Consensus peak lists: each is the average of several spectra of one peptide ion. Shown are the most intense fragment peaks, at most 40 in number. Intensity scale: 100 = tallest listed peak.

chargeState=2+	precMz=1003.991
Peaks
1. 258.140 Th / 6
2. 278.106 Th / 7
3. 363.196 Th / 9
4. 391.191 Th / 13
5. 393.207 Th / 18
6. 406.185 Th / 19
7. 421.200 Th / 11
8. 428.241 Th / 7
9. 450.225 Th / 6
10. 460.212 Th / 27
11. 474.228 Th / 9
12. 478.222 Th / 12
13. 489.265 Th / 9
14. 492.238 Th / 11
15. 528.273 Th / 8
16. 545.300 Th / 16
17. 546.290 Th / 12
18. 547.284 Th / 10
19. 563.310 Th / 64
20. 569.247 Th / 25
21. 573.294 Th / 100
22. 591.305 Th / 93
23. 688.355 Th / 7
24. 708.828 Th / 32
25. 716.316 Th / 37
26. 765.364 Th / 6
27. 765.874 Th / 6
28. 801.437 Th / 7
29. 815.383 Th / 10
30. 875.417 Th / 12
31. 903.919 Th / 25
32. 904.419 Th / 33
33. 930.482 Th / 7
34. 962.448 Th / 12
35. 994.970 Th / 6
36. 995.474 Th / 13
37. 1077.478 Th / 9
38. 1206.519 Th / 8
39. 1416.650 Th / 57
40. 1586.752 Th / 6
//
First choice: TVGYGLPLEDFVFYSDGK
Confidence: very strong
Modified residues: none
Formula: C95H135N19O29
Monoisotopic mass: 2005.9673 Da
Share of listed intensity explained: 89%
Residues the ladder does not order: T1-V2, S15-K18
Assigned peaks: 406.185 -> y4+; 569.247 -> y5+; 716.316 -> y6+; 815.383 -> y7+; 962.448 -> y8+; 1077.478 -> y9+; 1206.519 -> y10+; 1416.650 -> y12+; 708.828 -> y12++; 765.364 -> y13++; 1586.752 -> y14+; 875.417 -> y15++; 903.919 -> y16++; 258.140 -> b3+; 421.200 -> b4+; 478.222 -> b5+; 591.305 -> b6+; 688.355 -> b7+; 801.437 -> b8+; 930.482 -> b9+; 460.212 -> b5-H2O+; 573.294 -> b6-H2O+; 393.207 -> a4+; 450.225 -> a5+; 563.310 -> a6+; 994.970 -> prec-H2O++; 995.474 -> prec-NH3++; 278.106 -> int. GYG; 391.191 -> int. GYGL; 765.874 -> y13++ isotope; 904.419 -> y16++ isotope

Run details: The material is from Zea mays. Fragmentation used: CID.